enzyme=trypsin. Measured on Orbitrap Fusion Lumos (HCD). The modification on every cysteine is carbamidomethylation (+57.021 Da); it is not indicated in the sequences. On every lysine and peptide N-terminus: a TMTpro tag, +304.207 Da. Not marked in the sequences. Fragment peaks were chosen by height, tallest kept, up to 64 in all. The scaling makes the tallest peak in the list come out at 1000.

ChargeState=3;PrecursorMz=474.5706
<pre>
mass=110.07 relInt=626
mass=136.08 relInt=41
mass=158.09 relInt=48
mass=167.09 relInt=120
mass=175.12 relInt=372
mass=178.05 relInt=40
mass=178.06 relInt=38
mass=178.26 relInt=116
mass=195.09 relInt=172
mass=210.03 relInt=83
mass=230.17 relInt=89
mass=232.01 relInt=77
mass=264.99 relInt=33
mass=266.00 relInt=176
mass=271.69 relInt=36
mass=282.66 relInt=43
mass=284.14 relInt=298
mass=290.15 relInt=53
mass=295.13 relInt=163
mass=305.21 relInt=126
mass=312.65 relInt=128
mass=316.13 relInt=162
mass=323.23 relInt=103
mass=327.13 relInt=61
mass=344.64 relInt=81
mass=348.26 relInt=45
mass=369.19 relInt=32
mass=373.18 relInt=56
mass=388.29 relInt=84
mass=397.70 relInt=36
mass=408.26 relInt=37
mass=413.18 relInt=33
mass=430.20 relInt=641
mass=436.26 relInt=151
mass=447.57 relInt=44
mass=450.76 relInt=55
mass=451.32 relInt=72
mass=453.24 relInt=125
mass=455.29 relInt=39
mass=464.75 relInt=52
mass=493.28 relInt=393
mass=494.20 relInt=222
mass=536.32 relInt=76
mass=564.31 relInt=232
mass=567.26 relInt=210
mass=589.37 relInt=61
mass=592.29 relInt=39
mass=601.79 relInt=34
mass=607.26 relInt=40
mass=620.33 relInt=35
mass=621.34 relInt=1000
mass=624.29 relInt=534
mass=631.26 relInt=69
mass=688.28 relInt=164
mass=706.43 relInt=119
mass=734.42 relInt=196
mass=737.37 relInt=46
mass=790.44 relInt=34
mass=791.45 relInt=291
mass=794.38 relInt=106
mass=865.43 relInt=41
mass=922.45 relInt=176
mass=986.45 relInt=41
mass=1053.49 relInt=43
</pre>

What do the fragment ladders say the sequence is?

The uncharged mass of the precursor at m/z 474.5706 (3+) is 1420.690 Da.

The y-ion series, read from the C-terminus, with a start of 19.018 (water plus a proton):
y1 175.12: +156.10 = R
y2 290.15: +115.03 = D
y4 494.20: +204.05 = perhaps G + M(+15.99) (order unknown)
y5 631.26: +137.06 = H
y6 688.28: +57.02 = G
y? 986.45: +298.17 = unidentified residues
The last y ion falls 435.25 short of MH+, which corresponds to M with the terminal +304.21

b series | from N-terminus | start H+ (1.007):
b1 436.26: +435.25 = M with the terminal +304.21
b2 493.28: +57.02 = G
b3 564.31: +71.03 = A
b4 621.34: +57.03 = G
b5 734.42: +113.08 = L/I
b6 791.45: +57.03 = G

Together the steps give MGAGLGH{204.05}DR, with each open stretch written as its mass. Any L could be I.

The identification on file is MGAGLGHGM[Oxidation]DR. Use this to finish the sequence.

GM[Oxidation] accounts for the 204.05 gap (calc. 204.057).
Its calculated mass is 1420.688 Da, and the precursor gives 1420.690.

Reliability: very high, 99%
Peaks accounted for: 110.07 imm(H); 158.09 y1-NH3; 167.09 internal GH-CO; 175.12 y1; 195.09 internal GH; 284.14 y5-CH4SO++; 290.15 y2; 305.21 cleaved tag; 312.65 y6-CH4SO++; 316.13 y5++; 344.64 y6++; 373.18 y3-CH4SO; 408.26 a1; 430.20 y4-CH4SO; 436.26 b1; 453.24 parent-CH4SO+++; 464.75 b7++; 493.28 b2; 494.20 y4; 536.32 a3; 564.31 b3; 567.26 y5-CH4SO; 621.34 b4; 624.29 y6-CH4SO; 631.26 y5; 688.28 y6; 706.43 a5; 734.42 b5; 737.37 y7-CH4SO; 791.45 b6; 865.43 y9-CH4SO; 922.45 y10-CH4SO; 986.45 y10